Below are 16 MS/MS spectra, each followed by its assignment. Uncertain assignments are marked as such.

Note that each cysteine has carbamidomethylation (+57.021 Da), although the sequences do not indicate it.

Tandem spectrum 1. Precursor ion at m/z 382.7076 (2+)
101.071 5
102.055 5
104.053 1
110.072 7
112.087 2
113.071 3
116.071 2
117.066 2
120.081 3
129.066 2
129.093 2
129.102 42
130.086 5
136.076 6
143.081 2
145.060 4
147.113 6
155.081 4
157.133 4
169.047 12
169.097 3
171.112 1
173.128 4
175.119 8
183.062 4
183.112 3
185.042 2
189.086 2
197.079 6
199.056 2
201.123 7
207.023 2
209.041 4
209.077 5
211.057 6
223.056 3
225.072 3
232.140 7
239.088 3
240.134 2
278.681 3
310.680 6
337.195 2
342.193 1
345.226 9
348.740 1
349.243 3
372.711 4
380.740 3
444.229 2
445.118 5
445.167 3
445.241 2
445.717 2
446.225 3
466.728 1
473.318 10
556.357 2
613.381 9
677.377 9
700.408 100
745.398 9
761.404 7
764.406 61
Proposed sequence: SGM[Oxidation]KIGR - very likely
Intensity explained: 30%; Observed mass: 763.401 Da
Ions assigned: 104.05 is imm M | 112.09 is imm R-NH3 | 117.07 is a2 | 145.06 is b2 | 175.12 is y1 | 232.14 is y2 | 278.68 is y5-CH4SO++ | 310.68 is y5++ | 345.23 is y3 | 473.32 is y4 | 556.36 is y5-CH4SO | 613.38 is y6-CH4SO | 677.38 is y6 | 764.41 is precursor

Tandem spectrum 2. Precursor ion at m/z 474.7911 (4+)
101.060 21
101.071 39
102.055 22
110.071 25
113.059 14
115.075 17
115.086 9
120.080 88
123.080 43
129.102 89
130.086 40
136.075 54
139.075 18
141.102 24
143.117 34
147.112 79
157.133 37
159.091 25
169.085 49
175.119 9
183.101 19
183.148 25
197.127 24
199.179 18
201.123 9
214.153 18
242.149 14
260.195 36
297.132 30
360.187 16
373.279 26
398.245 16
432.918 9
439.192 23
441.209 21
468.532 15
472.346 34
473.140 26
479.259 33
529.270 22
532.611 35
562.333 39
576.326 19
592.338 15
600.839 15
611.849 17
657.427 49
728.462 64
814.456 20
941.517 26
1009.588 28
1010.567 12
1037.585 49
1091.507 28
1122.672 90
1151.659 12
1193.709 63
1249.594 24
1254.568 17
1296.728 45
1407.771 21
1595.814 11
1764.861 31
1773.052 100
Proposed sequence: QLFGDRKLPLAGQVLLK - near certain
Intensity explained: 39%; Observed mass: 1895.135 Da
Ions assigned: 101.07 is a1 | 120.08 is imm F | 129.10 is y1-H2O | 130.09 is y1-NH3 | 147.11 is y1 | 214.15 is a2 | 242.15 is b2 | 260.20 is y2 | 373.28 is y3 | 432.92 is b12+++ | 472.35 is y4 | 576.33 is b10-NH3++ | 611.85 is b11-NH3++ | 657.43 is y6 | 728.46 is y7 | 941.52 is b8-NH3 | 1037.59 is b9-H2O | 1151.66 is b10-NH3 | 1296.73 is b12 | 1407.77 is b13-NH3

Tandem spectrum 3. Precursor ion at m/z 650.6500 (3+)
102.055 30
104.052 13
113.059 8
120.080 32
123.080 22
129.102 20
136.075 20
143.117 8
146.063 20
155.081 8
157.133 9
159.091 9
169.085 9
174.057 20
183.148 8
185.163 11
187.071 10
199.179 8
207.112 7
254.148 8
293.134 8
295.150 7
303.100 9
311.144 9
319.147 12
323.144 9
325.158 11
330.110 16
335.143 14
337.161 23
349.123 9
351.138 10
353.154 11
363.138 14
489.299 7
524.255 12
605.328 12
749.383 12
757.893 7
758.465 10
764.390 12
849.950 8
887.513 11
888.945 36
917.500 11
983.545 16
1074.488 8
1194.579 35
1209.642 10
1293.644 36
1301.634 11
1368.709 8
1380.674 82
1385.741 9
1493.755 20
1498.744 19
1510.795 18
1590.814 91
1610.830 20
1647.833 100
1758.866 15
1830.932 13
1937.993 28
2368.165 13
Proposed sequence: [Acetyl]-MEGPLSVFGDRSTGEAVR - very likely
Intensity explained: 50%; Observed mass: 1948.928 Da
Ions assigned: 102.06 is imm E | 104.05 is imm M | 120.08 is imm F | 146.06 is a1 | 155.08 is internal GP | 174.06 is b1 | 187.07 is internal EG | 303.10 is b2 | 524.26 is y10++ | 888.95 is y17++ | 1194.58 is y11 | 1293.64 is y12 | 1380.67 is y13 | 1493.76 is y14 | 1590.81 is y15 | 1647.83 is y16 | 1758.87 is y17-H2O

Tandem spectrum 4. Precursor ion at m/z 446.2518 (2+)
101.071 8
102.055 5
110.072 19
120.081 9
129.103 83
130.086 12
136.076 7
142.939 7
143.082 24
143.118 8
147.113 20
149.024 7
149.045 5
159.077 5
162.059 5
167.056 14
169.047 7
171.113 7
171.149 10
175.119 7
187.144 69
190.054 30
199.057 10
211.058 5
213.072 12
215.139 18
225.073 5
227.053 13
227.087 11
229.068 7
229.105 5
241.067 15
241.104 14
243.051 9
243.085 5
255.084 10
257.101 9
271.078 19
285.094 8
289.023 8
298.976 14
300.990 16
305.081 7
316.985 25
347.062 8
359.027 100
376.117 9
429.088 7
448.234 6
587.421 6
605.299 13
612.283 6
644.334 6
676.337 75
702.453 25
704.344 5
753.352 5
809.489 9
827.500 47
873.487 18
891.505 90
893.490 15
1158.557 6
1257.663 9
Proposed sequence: [Acetyl]-M[Oxidation]DAIKKK - very likely
Intensity explained: 18%; Observed mass: 890.489 Da
Ions assigned: 129.10 is y1-H2O | 130.09 is y1-NH3 | 147.11 is y1 | 162.06 is a1 | 190.05 is b1 | 305.08 is b2 | 376.12 is b3 | 587.42 is y5 | 702.45 is y6

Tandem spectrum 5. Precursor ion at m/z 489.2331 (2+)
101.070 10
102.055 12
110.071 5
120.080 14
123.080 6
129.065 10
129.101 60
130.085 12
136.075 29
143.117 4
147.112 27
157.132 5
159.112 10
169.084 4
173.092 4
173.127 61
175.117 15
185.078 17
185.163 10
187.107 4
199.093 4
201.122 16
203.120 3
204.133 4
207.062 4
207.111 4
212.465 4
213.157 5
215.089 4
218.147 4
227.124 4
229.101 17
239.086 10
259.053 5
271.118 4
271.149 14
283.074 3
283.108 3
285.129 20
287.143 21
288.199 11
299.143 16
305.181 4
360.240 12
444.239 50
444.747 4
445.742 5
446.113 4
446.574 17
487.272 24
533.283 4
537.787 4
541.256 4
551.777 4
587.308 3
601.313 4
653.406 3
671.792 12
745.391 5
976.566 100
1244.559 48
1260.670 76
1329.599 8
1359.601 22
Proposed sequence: no confident match
Observed mass: 976.452 Da

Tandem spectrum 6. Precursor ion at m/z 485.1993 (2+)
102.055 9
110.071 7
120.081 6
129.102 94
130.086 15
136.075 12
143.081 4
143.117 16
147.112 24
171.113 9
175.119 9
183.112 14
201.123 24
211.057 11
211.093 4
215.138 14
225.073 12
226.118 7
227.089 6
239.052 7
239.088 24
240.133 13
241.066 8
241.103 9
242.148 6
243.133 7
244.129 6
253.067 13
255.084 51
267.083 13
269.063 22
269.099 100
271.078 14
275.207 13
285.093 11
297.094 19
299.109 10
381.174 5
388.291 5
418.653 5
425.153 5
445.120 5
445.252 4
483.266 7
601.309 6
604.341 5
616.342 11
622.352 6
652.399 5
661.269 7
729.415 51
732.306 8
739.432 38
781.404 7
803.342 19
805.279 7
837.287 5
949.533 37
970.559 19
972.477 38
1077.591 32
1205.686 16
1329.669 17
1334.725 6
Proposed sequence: no peptide assigned
Observed mass: 968.384 Da

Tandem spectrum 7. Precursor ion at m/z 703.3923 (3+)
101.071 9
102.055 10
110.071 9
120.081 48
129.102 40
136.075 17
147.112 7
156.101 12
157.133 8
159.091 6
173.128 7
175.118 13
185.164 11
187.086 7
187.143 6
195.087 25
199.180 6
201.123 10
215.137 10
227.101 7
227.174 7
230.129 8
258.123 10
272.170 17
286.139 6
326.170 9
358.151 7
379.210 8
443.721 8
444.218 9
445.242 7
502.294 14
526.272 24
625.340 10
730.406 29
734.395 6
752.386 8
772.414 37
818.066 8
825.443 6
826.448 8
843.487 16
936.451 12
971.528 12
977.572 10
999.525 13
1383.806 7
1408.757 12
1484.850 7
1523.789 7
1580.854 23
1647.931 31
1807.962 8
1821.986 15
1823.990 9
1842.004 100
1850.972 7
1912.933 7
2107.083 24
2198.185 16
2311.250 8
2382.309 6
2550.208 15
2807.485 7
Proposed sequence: none found
Observed mass: 2107.155 Da

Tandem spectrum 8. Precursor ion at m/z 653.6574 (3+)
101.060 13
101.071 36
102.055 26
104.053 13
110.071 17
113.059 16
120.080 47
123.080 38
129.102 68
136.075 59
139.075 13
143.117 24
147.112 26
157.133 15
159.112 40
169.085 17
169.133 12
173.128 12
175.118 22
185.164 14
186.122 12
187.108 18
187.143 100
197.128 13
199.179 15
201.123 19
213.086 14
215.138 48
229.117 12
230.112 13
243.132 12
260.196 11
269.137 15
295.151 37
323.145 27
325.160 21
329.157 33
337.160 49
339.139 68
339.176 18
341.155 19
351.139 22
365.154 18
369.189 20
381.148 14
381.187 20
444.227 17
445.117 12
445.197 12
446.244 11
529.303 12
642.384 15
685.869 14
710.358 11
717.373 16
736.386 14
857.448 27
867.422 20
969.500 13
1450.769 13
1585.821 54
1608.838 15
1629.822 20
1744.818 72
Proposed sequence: unknown
Observed mass: 1957.950 Da

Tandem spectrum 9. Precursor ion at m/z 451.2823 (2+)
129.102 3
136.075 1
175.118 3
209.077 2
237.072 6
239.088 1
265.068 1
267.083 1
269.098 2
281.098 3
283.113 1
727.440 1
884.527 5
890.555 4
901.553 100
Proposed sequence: no peptide assigned
Observed mass: 900.550 Da

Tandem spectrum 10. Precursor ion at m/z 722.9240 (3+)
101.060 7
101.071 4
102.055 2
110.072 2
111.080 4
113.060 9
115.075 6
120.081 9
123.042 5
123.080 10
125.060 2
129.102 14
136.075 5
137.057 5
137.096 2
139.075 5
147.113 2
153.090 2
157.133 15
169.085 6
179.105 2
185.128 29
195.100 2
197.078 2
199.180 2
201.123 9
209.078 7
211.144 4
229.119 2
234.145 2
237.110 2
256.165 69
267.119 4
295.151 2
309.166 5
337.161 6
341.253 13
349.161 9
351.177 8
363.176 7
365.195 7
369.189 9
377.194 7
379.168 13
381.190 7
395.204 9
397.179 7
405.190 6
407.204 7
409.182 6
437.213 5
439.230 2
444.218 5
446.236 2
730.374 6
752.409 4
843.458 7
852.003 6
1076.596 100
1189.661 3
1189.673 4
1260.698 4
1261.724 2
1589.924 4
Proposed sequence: unidentified
Observed mass: 2165.750 Da

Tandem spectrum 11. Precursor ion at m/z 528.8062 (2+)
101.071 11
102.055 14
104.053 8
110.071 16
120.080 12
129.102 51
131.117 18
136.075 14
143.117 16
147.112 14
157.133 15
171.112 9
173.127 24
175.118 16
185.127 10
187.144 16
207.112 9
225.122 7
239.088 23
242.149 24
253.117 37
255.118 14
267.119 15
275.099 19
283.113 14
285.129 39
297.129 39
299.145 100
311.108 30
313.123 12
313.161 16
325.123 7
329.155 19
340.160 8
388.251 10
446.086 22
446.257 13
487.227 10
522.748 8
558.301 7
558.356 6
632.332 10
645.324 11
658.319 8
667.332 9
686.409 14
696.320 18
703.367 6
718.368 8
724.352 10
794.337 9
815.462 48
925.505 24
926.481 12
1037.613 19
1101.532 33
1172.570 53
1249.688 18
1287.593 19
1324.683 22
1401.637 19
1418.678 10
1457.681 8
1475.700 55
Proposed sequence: IQEGAAVLQK - very likely
Intensity explained: 19%; Observed mass: 1055.598 Da
Ions assigned: 101.07 is imm Q | 102.06 is imm E | 129.10 is y1-H2O | 147.11 is y1 | 225.12 is b2-NH3 | 242.15 is b2 | 388.25 is y3 | 558.36 is y5 | 686.41 is y7 | 815.46 is y8 | 925.51 is y9-H2O | 926.48 is y9-NH3

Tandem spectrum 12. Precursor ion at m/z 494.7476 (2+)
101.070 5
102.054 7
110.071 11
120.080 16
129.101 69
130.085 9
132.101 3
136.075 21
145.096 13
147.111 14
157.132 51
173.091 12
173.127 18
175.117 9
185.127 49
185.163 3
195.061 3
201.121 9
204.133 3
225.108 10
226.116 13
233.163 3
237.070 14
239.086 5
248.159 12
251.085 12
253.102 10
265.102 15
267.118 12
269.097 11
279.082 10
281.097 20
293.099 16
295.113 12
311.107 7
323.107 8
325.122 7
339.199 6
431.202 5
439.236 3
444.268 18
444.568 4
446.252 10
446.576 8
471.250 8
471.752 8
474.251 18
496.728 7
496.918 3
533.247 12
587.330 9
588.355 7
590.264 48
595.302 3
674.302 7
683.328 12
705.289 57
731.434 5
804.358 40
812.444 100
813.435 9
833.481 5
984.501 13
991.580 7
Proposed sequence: ALVDGPCTR - very likely
Intensity explained: 28%; Observed mass: 987.481 Da
Ions assigned: 157.13 is a2 | 175.12 is y1 | 185.13 is b2 | 533.25 is y4 | 590.26 is y5 | 705.29 is y6 | 804.36 is y7

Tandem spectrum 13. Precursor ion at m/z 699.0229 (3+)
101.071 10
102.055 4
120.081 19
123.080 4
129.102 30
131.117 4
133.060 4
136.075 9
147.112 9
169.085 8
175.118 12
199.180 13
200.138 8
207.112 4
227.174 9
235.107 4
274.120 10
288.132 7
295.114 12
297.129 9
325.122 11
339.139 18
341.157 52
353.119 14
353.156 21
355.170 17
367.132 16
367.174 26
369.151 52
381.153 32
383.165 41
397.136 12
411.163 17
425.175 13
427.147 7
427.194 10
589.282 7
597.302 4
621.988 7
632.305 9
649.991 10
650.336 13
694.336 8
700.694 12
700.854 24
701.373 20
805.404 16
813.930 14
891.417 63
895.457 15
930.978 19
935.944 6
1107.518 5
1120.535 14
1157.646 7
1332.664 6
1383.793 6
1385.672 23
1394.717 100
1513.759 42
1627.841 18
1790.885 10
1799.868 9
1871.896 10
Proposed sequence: FSAYIKNSRPEANEALER - very likely
Intensity explained: 16%; Observed mass: 2094.047 Da
Ions assigned: 102.06 is imm E | 120.08 is imm F | 136.08 is imm Y | 175.12 is y1 | 207.11 is a2 | 235.11 is b2 | 288.13 is b3-H2O | 813.93 is y14++ | 895.46 is y15++ | 930.98 is y16++ | 1385.67 is y12 | 1513.76 is y13

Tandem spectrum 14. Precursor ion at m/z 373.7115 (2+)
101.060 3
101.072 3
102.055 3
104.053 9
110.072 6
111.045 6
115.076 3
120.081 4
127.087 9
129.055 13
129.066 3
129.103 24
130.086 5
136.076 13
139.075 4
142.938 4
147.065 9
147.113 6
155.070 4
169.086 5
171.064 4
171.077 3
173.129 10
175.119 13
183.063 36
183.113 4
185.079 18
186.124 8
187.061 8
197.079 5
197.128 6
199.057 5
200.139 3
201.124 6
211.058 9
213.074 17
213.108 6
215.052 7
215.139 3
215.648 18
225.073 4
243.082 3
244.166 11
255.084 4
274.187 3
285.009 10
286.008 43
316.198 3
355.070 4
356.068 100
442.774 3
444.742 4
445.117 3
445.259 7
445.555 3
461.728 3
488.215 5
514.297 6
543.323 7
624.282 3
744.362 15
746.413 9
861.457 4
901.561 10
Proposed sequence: unidentified
Observed mass: 745.408 Da

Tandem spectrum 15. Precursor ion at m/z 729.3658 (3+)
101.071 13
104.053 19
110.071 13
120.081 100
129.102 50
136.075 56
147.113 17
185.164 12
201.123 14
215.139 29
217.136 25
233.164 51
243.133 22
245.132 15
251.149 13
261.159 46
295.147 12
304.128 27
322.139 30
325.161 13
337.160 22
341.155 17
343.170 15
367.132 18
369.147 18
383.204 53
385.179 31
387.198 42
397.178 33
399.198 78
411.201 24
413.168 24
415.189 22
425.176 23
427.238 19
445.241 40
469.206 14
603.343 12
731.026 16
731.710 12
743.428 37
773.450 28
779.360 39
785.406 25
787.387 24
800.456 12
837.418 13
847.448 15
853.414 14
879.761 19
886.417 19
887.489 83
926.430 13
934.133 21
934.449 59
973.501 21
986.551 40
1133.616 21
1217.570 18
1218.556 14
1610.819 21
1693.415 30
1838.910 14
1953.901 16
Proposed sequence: NRADHRSSPNVANQPPSPGGK - long shot
Observed mass: 2185.076 Da
Ions assigned: 101.07 is imm Q | 110.07 is imm H | 129.10 is y1-H2O | 147.11 is y1 | 261.16 is y3 | 325.16 is b3-NH3 | 427.24 is y5-H2O | 445.24 is y5 | 837.42 is b7 | 1217.57 is b11-NH3

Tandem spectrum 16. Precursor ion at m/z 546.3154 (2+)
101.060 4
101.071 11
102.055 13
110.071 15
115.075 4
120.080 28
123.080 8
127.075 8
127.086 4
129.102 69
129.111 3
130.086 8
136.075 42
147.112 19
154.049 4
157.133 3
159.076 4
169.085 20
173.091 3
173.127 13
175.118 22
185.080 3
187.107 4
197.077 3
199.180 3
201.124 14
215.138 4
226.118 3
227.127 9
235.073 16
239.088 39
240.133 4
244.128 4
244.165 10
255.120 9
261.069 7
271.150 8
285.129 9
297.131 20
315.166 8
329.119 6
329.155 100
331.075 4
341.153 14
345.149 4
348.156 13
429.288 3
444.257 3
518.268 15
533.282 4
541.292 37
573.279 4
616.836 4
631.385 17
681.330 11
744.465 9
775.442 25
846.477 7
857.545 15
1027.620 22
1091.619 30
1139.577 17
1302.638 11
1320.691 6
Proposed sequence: SM[Oxidation]LLSAIGKR - toss-up
Observed mass: 1090.616 Da
Ions assigned: 129.11 is imm R | 175.12 is y1 | 235.07 is b2 | 348.16 is b3 | 631.39 is y6 | 744.47 is y7 | 857.55 is y8 | 1091.62 is precursor

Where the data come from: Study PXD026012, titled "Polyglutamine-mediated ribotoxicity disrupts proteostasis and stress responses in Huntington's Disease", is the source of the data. Organisms in this study: Homo sapiens and Mus musculus. Protease: trypsin. Peaks come from MaxQuant's processed lists, in which most multiply charged fragments are given as 1+.